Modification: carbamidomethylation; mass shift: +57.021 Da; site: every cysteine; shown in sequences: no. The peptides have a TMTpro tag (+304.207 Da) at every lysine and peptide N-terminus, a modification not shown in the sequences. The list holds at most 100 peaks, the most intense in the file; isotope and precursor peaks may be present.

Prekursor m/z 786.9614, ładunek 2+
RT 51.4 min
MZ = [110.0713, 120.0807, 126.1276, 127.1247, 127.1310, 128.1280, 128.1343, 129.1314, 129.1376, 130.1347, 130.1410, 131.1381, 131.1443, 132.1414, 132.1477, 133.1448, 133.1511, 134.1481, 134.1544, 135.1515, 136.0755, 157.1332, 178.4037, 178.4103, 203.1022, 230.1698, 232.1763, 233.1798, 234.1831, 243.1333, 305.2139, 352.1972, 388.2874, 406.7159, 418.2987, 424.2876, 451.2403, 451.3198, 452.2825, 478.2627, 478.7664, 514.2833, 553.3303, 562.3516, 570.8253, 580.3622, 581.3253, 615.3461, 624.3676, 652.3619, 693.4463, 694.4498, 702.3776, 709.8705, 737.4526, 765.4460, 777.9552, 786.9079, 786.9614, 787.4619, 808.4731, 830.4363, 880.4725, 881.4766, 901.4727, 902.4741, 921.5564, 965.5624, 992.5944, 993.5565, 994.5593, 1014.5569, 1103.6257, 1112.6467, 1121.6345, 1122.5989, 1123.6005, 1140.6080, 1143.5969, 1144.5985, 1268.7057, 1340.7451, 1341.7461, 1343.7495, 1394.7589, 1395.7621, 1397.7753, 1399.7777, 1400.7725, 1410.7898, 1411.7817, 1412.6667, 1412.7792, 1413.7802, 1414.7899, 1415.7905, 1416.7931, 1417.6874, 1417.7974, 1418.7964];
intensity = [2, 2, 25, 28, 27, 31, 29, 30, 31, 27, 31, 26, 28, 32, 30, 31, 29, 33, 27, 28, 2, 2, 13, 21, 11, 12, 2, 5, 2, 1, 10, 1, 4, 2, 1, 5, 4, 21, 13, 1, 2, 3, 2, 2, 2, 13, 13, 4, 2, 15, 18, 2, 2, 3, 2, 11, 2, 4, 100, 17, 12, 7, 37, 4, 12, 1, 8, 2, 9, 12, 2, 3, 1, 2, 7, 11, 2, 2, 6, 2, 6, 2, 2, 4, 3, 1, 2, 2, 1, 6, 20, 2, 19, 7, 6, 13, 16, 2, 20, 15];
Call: FEALDIEK
Chance of being right: 99%
Mods: only the fixed ones | Monoisotopic mass: 1571.9056 Da | Matched intensity: 75% | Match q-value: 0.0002
Peak assignments:
120.08: immonium F
126.13: reporter
127.12: reporter
127.13: reporter
128.13: reporter
128.13: reporter
129.13: reporter
129.14: reporter
130.13: reporter
130.14: reporter
131.14: reporter
131.14: reporter
132.14: reporter
132.15: reporter
133.14: reporter
133.15: reporter
134.15: reporter
134.15: reporter
135.15: reporter
243.13: int(IE)
305.21: whole tag
424.29: a(1)+
451.32: y(1)+
452.28: b(1)+
553.33: a(2)+
562.35: y(2)-H2O+
580.36: y(2)+
581.33: b(2)+
624.37: a(3)+
652.36: b(3)+
693.45: y(3)+
694.45: y(3)+ isotope
737.45: a(4)+
765.45: b(4)+
777.96: prec-H2O++
786.96: prec++
787.46: prec++ isotope
808.47: y(4)+
880.47: b(5)+
881.48: b(5)+ isotope
921.56: y(5)+
965.56: a(6)+
992.59: y(6)+
993.56: b(6)+
994.56: b(6)+ isotope
1103.63: y(7)-H2O+
1121.63: y(7)+
1122.60: b(7)+
1123.60: b(7)+ isotope

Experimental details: The sample originates from Homo sapiens. The protein sample was treated with trypsin for digestion. Recorded with HCD fragmentation (instrument: Orbitrap Fusion Lumos).